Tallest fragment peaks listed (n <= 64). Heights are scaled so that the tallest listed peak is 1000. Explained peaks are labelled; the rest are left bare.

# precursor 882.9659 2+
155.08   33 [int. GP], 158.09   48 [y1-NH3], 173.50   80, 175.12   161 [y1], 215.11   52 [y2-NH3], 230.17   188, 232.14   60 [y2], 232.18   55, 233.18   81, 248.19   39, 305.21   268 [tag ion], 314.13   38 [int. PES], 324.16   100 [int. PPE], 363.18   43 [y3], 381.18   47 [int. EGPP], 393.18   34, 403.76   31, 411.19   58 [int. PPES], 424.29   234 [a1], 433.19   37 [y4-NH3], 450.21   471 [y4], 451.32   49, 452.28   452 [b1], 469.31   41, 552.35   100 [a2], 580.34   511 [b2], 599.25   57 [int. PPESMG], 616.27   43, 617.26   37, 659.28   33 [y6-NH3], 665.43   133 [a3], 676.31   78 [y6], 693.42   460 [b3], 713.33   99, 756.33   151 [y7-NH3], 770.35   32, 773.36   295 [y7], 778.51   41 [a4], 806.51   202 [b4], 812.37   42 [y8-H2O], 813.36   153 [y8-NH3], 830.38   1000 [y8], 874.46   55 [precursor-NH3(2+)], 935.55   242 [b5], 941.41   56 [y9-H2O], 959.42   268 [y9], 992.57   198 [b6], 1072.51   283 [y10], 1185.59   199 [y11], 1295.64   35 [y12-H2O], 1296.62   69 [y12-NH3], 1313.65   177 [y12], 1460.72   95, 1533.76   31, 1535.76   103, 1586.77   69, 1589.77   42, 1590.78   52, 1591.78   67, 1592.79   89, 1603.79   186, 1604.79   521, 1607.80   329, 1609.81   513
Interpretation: (+304.21)-FQLLEGPPESMGR [99%]
PTMs: a TMTpro tag on the N-terminus
Chemical formula: C72[13C]7H126N18[15N]2O23S
Backbone bonds with an ion: 11 of 12
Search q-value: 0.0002
Protein match: Rab GDP dissociation inhibitor alpha (Gdi1, P50398)
Residues: 56-68
Species: Rattus norvegicus
Observed mass: 1763.917 Da
Order taken from the database: P8-E9

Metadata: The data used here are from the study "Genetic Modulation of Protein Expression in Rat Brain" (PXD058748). The material is from Rattus norvegicus. Recorded for this sample: material: whole brain. Enzymatic digestion was performed using trypsin. How were the spectra acquired? On Orbitrap Fusion, using HCD.